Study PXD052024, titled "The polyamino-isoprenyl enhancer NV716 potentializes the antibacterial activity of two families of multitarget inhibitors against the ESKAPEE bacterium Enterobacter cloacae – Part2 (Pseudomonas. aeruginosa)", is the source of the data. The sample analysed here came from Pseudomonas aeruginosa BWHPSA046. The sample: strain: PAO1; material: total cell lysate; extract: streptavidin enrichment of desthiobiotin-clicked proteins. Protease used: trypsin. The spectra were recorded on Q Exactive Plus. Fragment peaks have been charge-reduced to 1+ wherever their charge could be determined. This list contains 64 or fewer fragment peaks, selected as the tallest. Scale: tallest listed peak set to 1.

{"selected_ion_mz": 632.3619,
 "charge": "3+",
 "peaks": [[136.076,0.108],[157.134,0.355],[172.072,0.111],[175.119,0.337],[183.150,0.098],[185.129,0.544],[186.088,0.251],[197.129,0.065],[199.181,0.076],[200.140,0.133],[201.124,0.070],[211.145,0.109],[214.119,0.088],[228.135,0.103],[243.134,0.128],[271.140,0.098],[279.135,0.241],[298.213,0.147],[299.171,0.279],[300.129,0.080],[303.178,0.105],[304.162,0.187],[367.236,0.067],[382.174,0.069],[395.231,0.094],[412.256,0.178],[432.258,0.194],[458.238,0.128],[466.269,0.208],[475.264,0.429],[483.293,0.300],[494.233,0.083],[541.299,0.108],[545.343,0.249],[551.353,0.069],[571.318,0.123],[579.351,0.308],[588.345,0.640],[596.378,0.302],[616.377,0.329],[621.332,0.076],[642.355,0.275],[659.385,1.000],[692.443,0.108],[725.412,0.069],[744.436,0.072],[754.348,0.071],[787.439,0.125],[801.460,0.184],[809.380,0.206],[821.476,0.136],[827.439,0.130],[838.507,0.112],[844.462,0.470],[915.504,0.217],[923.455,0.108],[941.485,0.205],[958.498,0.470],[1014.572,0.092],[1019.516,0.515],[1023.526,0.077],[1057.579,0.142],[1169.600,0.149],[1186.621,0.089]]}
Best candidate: LAIANLLEVNGQALK[Carbamyl]ER, probable
Elemental formula: C82H143N25O26; Monoisotopic mass: 1894.0636 Da; Matched intensity: 66%; Bond coverage: 13 of 16; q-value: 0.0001; Neutral mass: 1894.064 Da; Order not shown by the fragments: L1-A2, A4-N5, V9-N10
Explained peaks:
ion	m/z
y(1)	175.119
y(2)	304.162
y(3)	475.264
y(4)	588.345
y(5)	659.385
y(6)	787.439
y(7)	844.462
y(9)	1057.579
y(10)	1186.621
b(2)	185.129
b(3)	298.213
b(5)	483.293
b(6)	596.378
b(8)	838.507
y(3)-NH3	458.238
y(4)-NH3	571.318
y(5)-NH3	642.355
y(7)-NH3	827.439
y(8)-NH3	941.485
y(10)-NH3	1169.600
b(5)-NH3	466.269
b(6)-NH3	579.351
b(7)-NH3	692.443
b(8)-NH3	821.476
a(2)	157.134
internal NG	172.072
internal AN	186.088
internal NL-CO	200.140
internal VN	214.119
internal NL	228.135
internal LE	243.134
internal VNG	271.140
internal IAN	299.171
internal NGQ	300.129
internal IANL	412.256